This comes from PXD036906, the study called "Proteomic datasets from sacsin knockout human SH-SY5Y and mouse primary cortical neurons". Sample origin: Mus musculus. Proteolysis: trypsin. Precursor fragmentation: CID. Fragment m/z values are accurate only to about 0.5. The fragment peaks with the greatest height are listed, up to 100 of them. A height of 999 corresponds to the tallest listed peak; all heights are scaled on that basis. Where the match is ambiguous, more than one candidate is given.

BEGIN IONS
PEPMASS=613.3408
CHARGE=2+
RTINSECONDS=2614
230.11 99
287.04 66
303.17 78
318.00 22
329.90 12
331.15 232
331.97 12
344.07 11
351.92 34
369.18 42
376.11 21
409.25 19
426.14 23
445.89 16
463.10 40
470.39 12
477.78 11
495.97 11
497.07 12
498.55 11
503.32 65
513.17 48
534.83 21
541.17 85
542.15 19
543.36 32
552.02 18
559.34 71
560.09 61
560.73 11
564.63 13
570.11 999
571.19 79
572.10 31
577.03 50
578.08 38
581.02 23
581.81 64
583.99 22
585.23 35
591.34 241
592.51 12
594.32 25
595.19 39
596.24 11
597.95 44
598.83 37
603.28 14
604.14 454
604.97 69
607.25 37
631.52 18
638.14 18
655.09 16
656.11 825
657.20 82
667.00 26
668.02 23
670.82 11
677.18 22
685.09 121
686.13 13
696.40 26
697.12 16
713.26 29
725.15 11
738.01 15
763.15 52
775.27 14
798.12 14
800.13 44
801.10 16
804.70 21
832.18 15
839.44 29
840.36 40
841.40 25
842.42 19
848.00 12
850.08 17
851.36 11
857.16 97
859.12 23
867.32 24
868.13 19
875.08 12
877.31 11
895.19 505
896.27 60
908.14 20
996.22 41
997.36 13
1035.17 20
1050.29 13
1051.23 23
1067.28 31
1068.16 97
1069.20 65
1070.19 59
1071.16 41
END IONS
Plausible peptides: {"(tmt)-TPLN(deam)GSGPPR": "firm"}
Theoretical neutral mass: 1224.6665 Da; Share of listed intensity explained: 62%; Bond coverage: 7 of 9; Protein match: Isoform 3 of Echinoderm microtubule-associated protein-like 2 (Eml2, Q7TNG5-3); Residues: 134-143
Fragment assignments: 303.17 -> a1, 331.15 -> b1, 351.92 -> y3-NH3, 369.18 -> y3, 426.14 -> y4, 541.17 -> b3, 542.15 -> b3+i, 570.11 -> y6, 571.19 -> y6+i, 604.14 -> p-H2O²⁺, 656.11 -> b4, 657.20 -> b4+i, 685.09 -> y7, 686.13 -> y7+i, 713.26 -> b5, 800.13 -> b6, 801.10 -> b6+i, 840.36 -> b7-NH3, 841.40 -> b7-NH3+i, 857.16 -> b7, 895.19 -> y9, 896.27 -> y9+i, 1051.23 -> b9